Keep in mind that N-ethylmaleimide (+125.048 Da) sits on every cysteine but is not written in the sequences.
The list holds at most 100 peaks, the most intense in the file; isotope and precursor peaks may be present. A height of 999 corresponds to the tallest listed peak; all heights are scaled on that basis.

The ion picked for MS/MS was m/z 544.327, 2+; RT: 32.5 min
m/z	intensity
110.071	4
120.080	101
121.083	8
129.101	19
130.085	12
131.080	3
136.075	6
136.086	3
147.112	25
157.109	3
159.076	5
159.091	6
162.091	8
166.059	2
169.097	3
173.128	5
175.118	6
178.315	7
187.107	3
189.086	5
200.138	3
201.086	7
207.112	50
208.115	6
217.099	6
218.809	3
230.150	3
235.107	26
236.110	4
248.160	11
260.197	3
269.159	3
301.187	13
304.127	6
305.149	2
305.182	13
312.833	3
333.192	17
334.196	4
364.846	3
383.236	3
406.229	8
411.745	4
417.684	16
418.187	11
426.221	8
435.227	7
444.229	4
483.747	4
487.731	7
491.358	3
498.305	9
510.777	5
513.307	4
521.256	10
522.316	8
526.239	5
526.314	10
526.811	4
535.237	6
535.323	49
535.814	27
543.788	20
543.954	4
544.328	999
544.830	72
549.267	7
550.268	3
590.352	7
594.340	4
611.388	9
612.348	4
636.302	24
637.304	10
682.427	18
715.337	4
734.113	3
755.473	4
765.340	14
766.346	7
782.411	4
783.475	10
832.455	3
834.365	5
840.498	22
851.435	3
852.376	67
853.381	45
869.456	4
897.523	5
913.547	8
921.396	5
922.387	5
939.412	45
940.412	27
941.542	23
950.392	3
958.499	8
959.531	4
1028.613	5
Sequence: RVLELATGTK
Probability correct: 0.99
Elemental formula: C47H86N14O15 | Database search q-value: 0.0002 | Measured neutral mass: 1086.639 Da | Residues whose order the peaks leave open: R1-E4
Peak annotations: 544.328 = precursor 2+, 544.830 = precursor 2+ M+1, 535.323 = precursor-H2O 2+, 535.814 = precursor-NH3 2+, 147.112 = y1, 941.542 = b9, 840.498 = b8, 129.101 = y1-H2O, 682.427 = b6, 305.182 = y3, 130.085 = y1-NH3, 248.160 = y2, 783.475 = b7, 611.388 = b5, 498.305 = b4, 406.229 = y4, 913.547 = a9, 590.352 = y6, 411.745 = b8-H2O 2+, 230.150 = y2-H2O, 383.236 = b7-H2O 2+
Likely co-fragmented peptide: FSSESSEWK (2+, m/z 543.74): 235.107 = b2, 333.192 = y2, 549.267 = y4, 636.302 = y5, 765.340 = y6, 852.376 = y7, 939.412 = y8

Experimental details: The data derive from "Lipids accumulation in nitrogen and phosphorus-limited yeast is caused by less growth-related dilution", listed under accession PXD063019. The study covers Yarrowia lipolytica and Rhodotorula toruloides. The sample: strain: IFO0880; material: cells; method: label-free data-dependent acquisition, Orbitrap Fusion Lumos. The digestion used trypsin. Fragmentation mode: HCD.